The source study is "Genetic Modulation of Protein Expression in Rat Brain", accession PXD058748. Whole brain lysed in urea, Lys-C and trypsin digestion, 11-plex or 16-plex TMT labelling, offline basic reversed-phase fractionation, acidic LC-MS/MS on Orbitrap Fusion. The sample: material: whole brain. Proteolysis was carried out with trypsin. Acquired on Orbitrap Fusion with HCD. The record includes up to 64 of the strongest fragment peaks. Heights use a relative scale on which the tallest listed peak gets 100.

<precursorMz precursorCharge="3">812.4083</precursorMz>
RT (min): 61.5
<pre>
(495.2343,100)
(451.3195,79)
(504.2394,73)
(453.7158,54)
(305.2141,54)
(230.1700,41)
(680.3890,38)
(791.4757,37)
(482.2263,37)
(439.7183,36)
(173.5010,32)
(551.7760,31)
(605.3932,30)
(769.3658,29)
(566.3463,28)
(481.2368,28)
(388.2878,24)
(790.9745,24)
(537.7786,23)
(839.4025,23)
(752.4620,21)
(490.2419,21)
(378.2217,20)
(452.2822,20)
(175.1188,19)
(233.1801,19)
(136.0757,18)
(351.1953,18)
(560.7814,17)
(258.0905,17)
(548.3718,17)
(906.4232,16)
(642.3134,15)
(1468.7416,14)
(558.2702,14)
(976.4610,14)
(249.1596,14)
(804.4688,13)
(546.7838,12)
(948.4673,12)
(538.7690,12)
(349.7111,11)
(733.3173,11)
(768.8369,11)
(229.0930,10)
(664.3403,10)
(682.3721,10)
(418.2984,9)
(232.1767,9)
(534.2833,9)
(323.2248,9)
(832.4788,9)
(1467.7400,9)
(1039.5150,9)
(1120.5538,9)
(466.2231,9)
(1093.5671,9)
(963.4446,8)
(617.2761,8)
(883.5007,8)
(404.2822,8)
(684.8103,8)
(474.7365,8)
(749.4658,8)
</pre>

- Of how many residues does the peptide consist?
  17 amino acid residues.

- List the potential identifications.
  1. [Acetyl]-MDIRPNHTIYINNMNDK[TMTpro] - 99%

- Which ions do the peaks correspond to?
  [(495.23, "b8-H2O++"), (451.32, "y1"), (504.24, "b8++"), (453.72, "b7++"), (305.21, "cleaved tag"), (680.39, "y3"), (551.78, "b9-H2O++"), (769.37, "b6"), (566.35, "y2"), (136.08, "immonium Y"), (560.78, "b9++"), (906.42, "b7"), (642.31, "b10++"), (558.27, "b4"), (1039.52, "y6"), (1120.55, "b9")]

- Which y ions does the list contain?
  y1, y2, y3 and y6.

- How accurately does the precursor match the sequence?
  The calculated m/z equals 812.4092; accordingly, the error equals -1.1 ppm.

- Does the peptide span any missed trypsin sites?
  Count: 0.

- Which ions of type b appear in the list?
  b4, b6, b7, b8, b9 and b10.